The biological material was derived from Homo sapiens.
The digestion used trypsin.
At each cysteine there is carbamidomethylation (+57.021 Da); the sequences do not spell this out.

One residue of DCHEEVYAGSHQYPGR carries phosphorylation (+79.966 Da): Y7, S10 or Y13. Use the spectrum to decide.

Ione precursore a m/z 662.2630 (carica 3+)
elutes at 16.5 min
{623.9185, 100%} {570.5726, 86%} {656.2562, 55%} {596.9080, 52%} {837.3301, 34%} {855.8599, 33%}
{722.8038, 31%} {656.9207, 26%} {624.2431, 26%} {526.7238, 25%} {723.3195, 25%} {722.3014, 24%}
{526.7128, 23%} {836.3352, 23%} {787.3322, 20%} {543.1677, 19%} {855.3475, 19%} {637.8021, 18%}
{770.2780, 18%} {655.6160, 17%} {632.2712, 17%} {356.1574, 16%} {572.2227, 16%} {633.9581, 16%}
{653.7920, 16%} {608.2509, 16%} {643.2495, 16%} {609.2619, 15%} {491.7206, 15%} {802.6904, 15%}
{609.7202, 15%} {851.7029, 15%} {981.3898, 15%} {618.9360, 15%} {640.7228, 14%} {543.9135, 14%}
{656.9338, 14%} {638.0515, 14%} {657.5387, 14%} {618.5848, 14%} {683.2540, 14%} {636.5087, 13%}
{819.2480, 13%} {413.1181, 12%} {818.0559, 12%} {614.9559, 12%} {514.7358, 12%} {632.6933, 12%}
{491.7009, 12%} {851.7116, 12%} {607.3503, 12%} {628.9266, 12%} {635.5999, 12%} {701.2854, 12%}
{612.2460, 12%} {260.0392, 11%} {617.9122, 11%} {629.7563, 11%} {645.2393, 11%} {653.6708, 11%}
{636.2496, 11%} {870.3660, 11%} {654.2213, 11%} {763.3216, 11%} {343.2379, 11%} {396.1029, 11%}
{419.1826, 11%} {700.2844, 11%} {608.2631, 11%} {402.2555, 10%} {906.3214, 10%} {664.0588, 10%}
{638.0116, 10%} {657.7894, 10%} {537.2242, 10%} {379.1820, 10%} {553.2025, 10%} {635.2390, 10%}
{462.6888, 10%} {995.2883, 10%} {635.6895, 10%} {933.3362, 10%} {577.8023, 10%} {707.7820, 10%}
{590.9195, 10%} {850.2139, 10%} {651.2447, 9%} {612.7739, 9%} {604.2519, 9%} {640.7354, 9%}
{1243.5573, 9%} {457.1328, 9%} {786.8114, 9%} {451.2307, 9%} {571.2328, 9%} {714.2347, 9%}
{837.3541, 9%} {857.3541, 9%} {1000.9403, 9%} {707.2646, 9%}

The peptide is DCHEEVYAGSHQY[Phospho]PGR, with the modification on Y13. Y13 fits y4 at 572.2227, b11^2+ at 643.2495 and y6 at 837.3301; the alternative, S10, fails to. The observation of y9^2+ at 526.7238, y4 at 572.2227 and y6 at 837.3301 is consistent with Y13 and inconsistent with Y7.

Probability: 0.99
Identified fragments: b3 413.12 | y7^2+ 462.69 | y9^2+ 526.72 | y14^3+ 570.57 | y4 572.22 | y10^2+ 608.25 | y15^3+ 623.92 | b11^2+ 643.25 | prec-18^3+ 656.26 | y11^2+ 657.79 | y5-17 683.25 | y5 700.28 | b12^2+ 707.26 | y12^2+ 722.30 | y12^2+ 13C 722.80 | b6 770.28 | y6 837.33 | y14^2+ 855.35 | b7 933.34 | y8 981.39